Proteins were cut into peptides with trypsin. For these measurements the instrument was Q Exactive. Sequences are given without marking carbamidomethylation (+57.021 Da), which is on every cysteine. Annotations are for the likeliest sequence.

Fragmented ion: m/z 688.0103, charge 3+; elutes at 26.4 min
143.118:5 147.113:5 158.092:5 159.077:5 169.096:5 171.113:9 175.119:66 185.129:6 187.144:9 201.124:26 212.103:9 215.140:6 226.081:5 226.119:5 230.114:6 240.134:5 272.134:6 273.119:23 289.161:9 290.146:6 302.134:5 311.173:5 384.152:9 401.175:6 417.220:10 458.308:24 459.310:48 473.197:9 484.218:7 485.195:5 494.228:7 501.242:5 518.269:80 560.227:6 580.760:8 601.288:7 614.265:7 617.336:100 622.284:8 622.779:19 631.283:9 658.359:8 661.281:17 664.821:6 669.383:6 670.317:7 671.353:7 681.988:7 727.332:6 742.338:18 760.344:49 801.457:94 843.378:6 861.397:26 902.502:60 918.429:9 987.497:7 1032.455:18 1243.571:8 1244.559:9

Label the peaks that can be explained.
175.119 y1
289.161 y2
417.220 y3
518.269 y4
617.336 y5
801.457 y7
902.502 y8
473.197 b4
560.227 b5
661.281 b6
760.344 b7
861.397 b8
1032.455 b10
580.760 b11^2
631.283 b12^2
158.092 y1-NH3
272.134 y2-NH3
501.242 y4-NH3
671.353 y6-NH3
226.119 b2-NH3
742.338 b7-H2O
843.378 b8-H2O
1243.571 b12-H2O
622.284 b12-H2O^2
622.779 b12-NH3^2
143.118 AV-CO internal
159.077 TG internal
171.113 AV internal
185.129 LA internal
187.144 TL-CO internal
201.124 TV internal
212.103 QT-H2O internal
215.140 TL internal
230.114 QT internal
273.119 TGN internal
401.175 TGNQ internal

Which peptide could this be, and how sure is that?
KNDDSTVTGNQTLAVTQNR
Reliability: 0.99